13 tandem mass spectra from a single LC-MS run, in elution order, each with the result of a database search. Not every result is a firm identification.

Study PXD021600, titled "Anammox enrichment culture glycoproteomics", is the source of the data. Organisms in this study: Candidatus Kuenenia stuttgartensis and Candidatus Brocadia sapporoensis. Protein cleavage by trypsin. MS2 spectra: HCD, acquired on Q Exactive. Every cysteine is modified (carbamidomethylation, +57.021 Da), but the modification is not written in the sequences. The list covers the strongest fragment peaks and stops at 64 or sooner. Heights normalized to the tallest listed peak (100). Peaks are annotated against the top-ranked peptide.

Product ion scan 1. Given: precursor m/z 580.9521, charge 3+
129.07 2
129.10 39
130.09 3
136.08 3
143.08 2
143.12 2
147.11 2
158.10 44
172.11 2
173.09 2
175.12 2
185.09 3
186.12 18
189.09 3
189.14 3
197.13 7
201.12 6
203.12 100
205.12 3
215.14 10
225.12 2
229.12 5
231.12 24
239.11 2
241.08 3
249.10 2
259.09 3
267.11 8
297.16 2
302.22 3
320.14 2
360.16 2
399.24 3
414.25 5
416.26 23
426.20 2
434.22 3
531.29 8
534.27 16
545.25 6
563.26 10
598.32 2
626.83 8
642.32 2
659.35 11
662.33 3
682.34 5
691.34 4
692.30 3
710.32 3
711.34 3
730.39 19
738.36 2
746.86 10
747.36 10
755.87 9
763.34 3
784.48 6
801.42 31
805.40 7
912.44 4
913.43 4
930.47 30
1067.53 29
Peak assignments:
mz,ion
189.14,y1 +R(me)
302.22,y2 +L
416.26,y3 +N
531.29,y4 +D
659.35,y5 +Q
730.39,y6 +A
801.42,y7 +A
930.47,y8 +E
1067.53,y9 +H
534.27,y9(2+)
598.32,y10(2+) +K
626.83,y11(2+) +G
691.34,y12(2+) +E
755.87,y13(2+) +E
805.40,y14(2+) +V
360.16,b3 +MVE
172.11,y1-17
399.24,y3-17
642.32,y5-17
682.34,y12-18(2+)
746.86,y13-18(2+)
203.12,a2
143.08,internal AA
186.12,internal GK
201.12,internal VE-28
229.12,internal VE
239.11,internal HE-28
241.08,internal EE-18
249.10,internal HE-18
259.09,internal EE
267.11,internal HE
747.36,y13-18(2+) M+1
Proposed sequence: MVEEGKHEAAQDNLR(me) (confidence 90%)

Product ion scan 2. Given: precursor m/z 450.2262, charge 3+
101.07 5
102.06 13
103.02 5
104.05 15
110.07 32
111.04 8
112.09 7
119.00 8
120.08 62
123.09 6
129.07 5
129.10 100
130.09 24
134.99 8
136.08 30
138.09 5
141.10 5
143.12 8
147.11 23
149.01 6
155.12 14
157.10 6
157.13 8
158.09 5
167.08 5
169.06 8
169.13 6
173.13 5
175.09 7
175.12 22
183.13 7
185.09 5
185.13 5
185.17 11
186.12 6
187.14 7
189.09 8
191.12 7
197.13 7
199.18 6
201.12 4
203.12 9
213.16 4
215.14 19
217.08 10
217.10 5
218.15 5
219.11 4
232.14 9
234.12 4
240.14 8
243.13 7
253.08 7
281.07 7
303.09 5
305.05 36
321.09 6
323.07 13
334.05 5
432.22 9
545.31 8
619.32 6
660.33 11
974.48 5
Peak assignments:
mz,ion
175.12,y1 +R
232.14,y2 +G
432.22,y4 +AE
545.31,y5 +I
660.33,y6 +D
243.13,b2 +IE
158.09,y1-17
215.14,a2
102.06,immonium E
104.05,immonium M
112.09,immonium R-17
Proposed sequence: IEMGEKDIAEGR with an M+1 precursor (confidence 95%)

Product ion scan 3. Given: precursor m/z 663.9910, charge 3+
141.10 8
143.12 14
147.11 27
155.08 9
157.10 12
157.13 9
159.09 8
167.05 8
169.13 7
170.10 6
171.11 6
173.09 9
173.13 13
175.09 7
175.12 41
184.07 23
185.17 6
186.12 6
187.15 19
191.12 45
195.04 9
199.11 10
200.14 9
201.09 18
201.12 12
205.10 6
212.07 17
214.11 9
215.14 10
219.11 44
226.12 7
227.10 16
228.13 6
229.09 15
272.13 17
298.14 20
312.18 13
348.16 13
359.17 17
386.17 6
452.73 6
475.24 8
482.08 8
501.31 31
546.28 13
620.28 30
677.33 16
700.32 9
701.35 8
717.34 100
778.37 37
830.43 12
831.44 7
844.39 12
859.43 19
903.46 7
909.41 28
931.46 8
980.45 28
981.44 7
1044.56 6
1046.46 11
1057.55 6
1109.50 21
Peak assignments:
mz,ion
175.12,y1 +R
620.28,y5
717.34,y6 +P
359.17,y6(2+)
830.43,y7 +L
1057.55,y9 +NI
229.09,b2 +NN
1046.46,b9
700.32,y6-17
212.07,b2-17
298.14,internal PEA
Proposed sequence: NNPEAYKDNILPPSCTR with an M+1 precursor (confidence 90%)

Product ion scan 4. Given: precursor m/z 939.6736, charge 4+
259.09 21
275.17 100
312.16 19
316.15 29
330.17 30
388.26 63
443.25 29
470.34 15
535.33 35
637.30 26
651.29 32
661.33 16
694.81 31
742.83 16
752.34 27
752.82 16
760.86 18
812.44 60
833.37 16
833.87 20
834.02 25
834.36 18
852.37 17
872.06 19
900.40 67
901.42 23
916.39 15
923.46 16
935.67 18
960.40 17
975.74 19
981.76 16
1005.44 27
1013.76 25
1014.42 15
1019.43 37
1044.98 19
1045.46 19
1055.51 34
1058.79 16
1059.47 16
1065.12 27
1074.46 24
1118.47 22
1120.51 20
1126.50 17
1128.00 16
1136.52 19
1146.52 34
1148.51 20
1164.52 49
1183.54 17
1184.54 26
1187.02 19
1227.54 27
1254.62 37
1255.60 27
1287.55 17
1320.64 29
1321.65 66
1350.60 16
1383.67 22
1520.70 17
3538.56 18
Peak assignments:
mz,ion
275.17,y3 +AGK
388.26,y4 +L
535.33,y5 +F
812.44,y8 +GGY
1055.51,y10 +NE
1254.62,y12 +AQ
1383.67,y13 +E
1520.70,y14 +H
760.86,y14(2+)
1044.98,y19(2+)
1126.50,y20(2+) +Y
1183.54,y21(2+) +N
316.15,b3 +SVE
900.40,b8
1164.52,b10 +YT
651.29,b11(2+) +H
694.81,b12(2+) +S
833.37,b14(2+) +NY
1005.44,b17(2+) +SQE
834.02,b21(3+)
1019.43,b27(3+)
923.46,y9-18
752.34,y14-17(2+)
1045.46,b9-18
1146.52,b10-18
742.83,b13-18(2+)
1136.52,a10
259.09,internal EE
833.87,b14(2+) M+1
Proposed sequence: SVEEPSRDYTHSNYSQEHSHEAQNEGGYFLAGK with an M+2 precursor (confidence 95%)

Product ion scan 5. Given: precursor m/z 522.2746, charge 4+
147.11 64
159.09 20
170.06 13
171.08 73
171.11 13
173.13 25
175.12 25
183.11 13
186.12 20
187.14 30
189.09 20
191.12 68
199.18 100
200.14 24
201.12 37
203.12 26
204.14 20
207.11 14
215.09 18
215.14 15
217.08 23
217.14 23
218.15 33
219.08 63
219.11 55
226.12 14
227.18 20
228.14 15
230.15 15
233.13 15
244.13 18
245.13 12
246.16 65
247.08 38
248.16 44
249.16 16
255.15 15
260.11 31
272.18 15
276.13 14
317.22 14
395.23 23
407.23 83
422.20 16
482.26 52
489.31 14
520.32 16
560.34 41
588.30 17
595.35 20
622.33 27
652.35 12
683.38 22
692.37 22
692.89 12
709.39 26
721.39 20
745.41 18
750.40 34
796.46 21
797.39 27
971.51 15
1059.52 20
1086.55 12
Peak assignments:
mz,ion
147.11,y1 +K
248.16,y2 +T
395.23,y3 +F
482.26,y4 +S
595.35,y5 +L
709.39,y6 +N
219.11,b2 +FA
230.15,y2-18
692.37,y6-17
191.12,a2
228.14,internal AGV
Proposed sequence: FAADKLKEMDAGVNLSFTK with an M+1 precursor (confidence 90%)

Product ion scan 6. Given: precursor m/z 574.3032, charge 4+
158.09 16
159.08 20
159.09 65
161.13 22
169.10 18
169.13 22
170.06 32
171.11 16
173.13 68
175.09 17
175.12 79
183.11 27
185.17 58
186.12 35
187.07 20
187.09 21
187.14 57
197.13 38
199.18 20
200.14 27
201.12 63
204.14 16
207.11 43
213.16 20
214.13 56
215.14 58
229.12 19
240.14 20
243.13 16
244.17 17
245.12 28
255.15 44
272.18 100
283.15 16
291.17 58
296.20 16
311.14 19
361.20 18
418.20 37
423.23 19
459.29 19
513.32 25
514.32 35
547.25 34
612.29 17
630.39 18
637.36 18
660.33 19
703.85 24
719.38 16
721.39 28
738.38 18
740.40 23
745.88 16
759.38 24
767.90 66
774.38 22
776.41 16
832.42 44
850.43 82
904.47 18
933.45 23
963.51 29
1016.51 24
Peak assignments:
mz,ion
175.12,y1 +R
418.20,y4 +GGE
547.25,y5 +E
660.33,y6 +I
774.38,y7 +N
1016.51,y9 +EL
832.42,y14(2+)
933.45,y16(2+) +SD
215.14,b2 +LT
514.32,b5 +VIS
158.09,y1-17
197.13,b2-18
296.20,b3-18
187.14,a2
Proposed sequence: LTVISDDEFKKELNIEGGER with an M+2 precursor (confidence 99%)

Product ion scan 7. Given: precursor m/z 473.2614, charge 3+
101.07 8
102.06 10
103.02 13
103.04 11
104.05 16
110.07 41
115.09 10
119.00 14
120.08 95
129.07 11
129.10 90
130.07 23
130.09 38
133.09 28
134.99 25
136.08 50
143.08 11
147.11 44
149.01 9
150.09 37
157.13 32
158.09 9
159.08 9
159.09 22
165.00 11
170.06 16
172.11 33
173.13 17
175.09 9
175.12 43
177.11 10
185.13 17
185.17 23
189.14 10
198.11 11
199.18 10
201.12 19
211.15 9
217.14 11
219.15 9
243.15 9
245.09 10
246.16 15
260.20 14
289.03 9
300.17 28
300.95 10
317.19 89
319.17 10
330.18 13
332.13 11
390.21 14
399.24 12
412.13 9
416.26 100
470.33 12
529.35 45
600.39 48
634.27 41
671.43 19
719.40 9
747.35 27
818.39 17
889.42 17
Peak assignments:
mz,ion
189.14,y1 +R(me)
317.19,y3 +GA
416.26,y4 +V
529.35,y5 +L
600.39,y6 +A
671.43,y7 +A
634.27,b6
747.35,b7 +I
818.39,b8 +A
889.42,b9 +A
172.11,y1-17
243.15,y2-17
300.17,y3-17
399.24,y4-17
104.05,immonium M
Proposed sequence: KAMMGDIAALVGAR(me) (confidence 60%)

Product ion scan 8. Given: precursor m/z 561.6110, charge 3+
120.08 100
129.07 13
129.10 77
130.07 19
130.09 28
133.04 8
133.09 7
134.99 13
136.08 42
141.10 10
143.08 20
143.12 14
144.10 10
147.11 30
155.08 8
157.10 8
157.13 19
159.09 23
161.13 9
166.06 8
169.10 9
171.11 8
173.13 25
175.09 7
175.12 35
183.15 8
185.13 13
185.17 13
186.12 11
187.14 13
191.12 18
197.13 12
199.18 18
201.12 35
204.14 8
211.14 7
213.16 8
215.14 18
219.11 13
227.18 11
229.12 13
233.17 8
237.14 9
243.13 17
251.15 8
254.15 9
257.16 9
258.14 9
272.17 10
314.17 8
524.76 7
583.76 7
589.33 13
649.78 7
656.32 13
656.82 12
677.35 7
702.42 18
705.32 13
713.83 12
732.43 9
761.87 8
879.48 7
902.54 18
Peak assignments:
mz,ion
147.11,y1 +K
204.14,y2 +G
186.12,b2 +KG
129.10,y1-18
130.09,y1-17
169.10,b2-17
136.08,immonium Y
159.09,immonium W
Proposed sequence: KGEPAYEWRSDGTGK with an M+2 precursor (confidence 40%)

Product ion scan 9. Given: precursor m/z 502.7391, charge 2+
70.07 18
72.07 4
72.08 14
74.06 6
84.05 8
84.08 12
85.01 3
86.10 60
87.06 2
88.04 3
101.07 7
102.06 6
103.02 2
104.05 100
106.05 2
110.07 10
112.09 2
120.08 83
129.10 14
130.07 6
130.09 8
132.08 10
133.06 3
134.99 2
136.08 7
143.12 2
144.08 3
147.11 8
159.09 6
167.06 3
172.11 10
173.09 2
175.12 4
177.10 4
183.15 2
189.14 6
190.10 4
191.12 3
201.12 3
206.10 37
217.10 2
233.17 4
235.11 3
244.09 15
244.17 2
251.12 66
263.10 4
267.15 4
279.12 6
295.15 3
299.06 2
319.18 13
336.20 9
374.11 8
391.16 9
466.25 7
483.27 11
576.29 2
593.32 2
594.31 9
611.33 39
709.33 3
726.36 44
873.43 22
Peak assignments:
mz,ion
189.14,y1 +R(me)
336.20,y2 +F
483.27,y3 +F
611.33,y4 +Q
726.36,y5 +D
873.43,y6 +F
279.12,b2 +MF
172.11,y1-17
319.18,y2-17
466.25,y3-17
593.32,y4-18
594.31,y4-17
709.33,y5-17
251.12,a2
235.11,internal FD-28
244.09,internal DQ
263.10,internal FD
267.15,internal FF-28
295.15,internal FF
391.16,internal FDQ
84.05,immonium Q-17
88.04,immonium D
101.07,immonium Q
104.05,immonium M
120.08,immonium F
Proposed sequence: MFDQFFR(me) (confidence 90%)

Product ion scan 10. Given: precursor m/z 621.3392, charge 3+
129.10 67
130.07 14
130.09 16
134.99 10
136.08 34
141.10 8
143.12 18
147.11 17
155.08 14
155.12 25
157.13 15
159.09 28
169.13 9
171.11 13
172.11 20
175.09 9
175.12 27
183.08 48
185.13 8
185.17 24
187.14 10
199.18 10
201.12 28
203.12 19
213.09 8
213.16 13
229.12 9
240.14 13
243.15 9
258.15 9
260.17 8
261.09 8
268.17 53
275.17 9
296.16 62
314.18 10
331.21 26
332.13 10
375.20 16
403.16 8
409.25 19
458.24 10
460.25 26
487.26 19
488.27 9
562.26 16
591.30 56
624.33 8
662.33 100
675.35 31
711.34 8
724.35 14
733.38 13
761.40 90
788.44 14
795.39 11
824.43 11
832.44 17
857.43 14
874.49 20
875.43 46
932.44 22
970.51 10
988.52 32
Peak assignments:
mz,ion
260.17,y2 +AR(me)
331.21,y3 +A
460.25,y4 +E
591.30,y5 +M
662.33,y6 +A
761.40,y7 +V
874.49,y8 +I
875.43,b9
988.52,b10 +I
172.11,y1-17
243.15,y2-17
183.08,b2-18
296.16,b3-18
857.43,b9-18
970.51,b10-18
143.12,internal VA-28
157.13,internal AI-28
171.11,internal VA
185.13,internal AI
185.17,internal IV-28
201.12,internal DI-28
213.16,internal IV
229.12,internal DI
261.09,internal ME
332.13,internal AME
Proposed sequence: EAIKGFGGDIIVAMEAAR(me) (confidence 30%)

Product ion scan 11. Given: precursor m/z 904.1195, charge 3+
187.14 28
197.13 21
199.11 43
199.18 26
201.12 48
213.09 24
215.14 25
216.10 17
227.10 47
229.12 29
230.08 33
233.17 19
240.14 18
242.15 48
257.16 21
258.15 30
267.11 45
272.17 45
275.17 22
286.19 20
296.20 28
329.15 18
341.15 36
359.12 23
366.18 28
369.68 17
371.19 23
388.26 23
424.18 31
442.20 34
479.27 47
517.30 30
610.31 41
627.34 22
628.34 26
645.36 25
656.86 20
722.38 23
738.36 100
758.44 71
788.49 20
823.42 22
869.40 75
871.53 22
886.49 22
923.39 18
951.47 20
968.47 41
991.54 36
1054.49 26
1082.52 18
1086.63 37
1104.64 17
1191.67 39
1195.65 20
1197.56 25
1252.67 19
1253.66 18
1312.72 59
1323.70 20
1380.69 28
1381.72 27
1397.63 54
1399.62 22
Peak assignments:
mz,ion
275.17,y2 +QK
388.26,y3 +I
517.30,y4 +E
645.36,y5 +Q
758.44,y6 +L
871.53,y7 +I
1086.63,y9 +NT
1312.72,y11 +PE
656.86,y11(2+)
267.11,b2 +HE
366.18,b3 +V
479.27,b4 +L
240.14,b4(2+)
610.31,b5 +M
738.36,b6 +Q
369.68,b6(2+)
869.40,b7 +M
968.47,b8 +V
1082.52,b9 +N
1197.56,b10 +D
1397.63,b12 +EA
257.16,y2-18
258.15,y2-17
627.34,y5-18
628.34,y5-17
187.14,internal TI-28
197.13,internal TI-18
199.11,internal PE-28
201.12,internal EV-28
215.14,internal TI
216.10,internal NT
227.10,internal PE
229.12,internal EV
230.08,internal ND
242.15,internal LQ
329.15,internal VND
341.15,internal PEN
359.12,internal NDE
371.19,internal LQE
442.20,internal PENT
Proposed sequence: HEVLMQMVNDEAPENTILQEIQK with an M+1 precursor (confidence 99%)

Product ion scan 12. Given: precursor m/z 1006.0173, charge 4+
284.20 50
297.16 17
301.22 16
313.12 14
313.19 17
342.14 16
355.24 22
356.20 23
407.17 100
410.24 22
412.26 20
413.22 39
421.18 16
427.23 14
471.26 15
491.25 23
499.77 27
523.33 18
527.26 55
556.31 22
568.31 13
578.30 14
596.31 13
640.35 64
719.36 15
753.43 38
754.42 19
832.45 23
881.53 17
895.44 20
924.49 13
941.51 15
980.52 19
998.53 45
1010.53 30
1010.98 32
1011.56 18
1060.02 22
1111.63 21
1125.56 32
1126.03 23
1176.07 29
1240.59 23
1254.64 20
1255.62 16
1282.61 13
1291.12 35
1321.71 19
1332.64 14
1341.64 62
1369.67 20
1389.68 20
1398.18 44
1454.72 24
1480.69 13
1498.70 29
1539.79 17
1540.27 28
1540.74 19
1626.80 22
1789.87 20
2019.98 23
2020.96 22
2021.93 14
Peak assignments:
mz,ion
356.20,y3 +SIH
413.22,y4 +G
527.26,y5 +N
640.35,y6 +I
753.43,y7 +I
881.53,y8 +K
1254.64,y11 +EDE
1369.67,y12 +D
1498.70,y13 +E
1626.80,y14 +K
1789.87,y15 +Y
895.44,y15(2+)
2019.98,y17 +TE
1060.02,y18(2+) +V
1125.56,y19(2+) +M
1176.07,y20(2+) +T
1240.59,y21(2+) +E
1291.12,y22(2+) +T
1341.64,y23(2+) +T
1398.18,y24(2+) +L
1454.72,y25(2+) +L
1539.79,y27(2+) +GL
284.20,b3 +VAL
412.26,b4 +Q
941.51,b10
998.53,b11 +G
1111.63,b12 +L
1480.69,y13-18
1282.61,y22-17(2+)
1332.64,y23-18(2+)
1389.68,y24-17(2+)
596.31,b6-17
924.49,b10-17
980.52,b11-18
313.19,internal ALQ
355.24,internal AGLL
427.23,internal ALQN
Proposed sequence: VALQNSASVAGLLLTTETMVTEYKEDEDEKIINGSIH with an M+2 precursor (confidence 99%)

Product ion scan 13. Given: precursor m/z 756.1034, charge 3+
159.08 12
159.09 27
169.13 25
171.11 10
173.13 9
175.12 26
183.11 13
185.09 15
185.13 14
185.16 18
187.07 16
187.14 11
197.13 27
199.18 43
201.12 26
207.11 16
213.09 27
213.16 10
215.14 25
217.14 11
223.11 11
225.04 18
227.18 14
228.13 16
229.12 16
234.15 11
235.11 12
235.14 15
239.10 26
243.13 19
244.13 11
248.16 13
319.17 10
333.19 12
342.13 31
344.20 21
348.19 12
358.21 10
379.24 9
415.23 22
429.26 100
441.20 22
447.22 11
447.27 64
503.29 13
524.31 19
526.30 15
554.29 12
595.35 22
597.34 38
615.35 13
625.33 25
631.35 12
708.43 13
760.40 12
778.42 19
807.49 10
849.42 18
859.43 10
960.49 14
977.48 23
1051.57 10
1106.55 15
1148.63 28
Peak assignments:
mz,ion
248.16,y2 +TK
524.31,y4 +YL
595.35,y5 +A
708.43,y6 +I
807.49,y7 +V
1051.57,y9 +DE
1148.63,y10 +P
631.35,y11(2+) +L
227.18,b2 +II
199.18,a2
Proposed sequence: IIPVFASLYLPDEVIAYLTK with an M+1 precursor (confidence 90%)